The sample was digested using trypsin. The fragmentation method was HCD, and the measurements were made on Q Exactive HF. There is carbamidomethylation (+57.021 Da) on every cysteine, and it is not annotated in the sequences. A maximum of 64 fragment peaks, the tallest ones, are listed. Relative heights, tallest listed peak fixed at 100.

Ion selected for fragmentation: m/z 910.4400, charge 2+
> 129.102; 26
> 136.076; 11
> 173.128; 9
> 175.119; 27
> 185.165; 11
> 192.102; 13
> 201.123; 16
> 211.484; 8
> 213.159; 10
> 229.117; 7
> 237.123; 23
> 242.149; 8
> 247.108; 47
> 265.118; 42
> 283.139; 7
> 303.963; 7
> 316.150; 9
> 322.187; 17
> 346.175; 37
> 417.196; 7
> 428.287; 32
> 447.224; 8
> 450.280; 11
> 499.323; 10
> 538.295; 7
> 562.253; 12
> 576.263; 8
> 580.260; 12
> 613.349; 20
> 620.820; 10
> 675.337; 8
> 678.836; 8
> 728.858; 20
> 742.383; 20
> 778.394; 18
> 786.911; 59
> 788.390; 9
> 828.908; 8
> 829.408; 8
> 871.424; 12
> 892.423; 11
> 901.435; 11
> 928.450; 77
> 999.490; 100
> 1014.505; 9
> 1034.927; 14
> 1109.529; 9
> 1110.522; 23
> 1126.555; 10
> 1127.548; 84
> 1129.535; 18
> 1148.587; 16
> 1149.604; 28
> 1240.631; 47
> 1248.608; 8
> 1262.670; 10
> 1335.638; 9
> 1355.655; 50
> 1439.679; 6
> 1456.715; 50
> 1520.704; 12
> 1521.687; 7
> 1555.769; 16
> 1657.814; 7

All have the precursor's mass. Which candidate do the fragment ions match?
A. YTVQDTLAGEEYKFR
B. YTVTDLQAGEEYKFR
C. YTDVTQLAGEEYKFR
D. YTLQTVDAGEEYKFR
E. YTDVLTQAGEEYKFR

Which one? B, YTVTDLQAGEEYKFR. Match counts for b and y ions: 15 for A, 19 for B, 16 for C, 13 for D and 14 for E.

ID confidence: high
What each peak is: imm. Y 136.08; int. TV-28 173.13; y1 175.12; int. TV 201.12; int. DL 229.12; a2 237.12; int. LQ 242.15; b2-18 247.11; b2 265.12; int. VTD 316.15; y2 322.19; b3-18 346.18; int. TVTD 417.20; b4-18 447.22; y3 450.28; b5-18 562.25; b5 580.26; y4 613.35; y10^2+ 620.82; b6-18 675.34; y12^2+ 728.86; y5 742.38; y13^2+ 778.39; y14^2+ 828.91; y14^2+ 13C 829.41; y6 871.42; precursor-18^2+ 901.44; y7 928.45; y8 999.49; y9-18 1109.53; y9-17 1110.52; y9 1127.55; y10 1240.63; y11 1355.66; y12-17 1439.68; y12 1456.72; y13 1555.77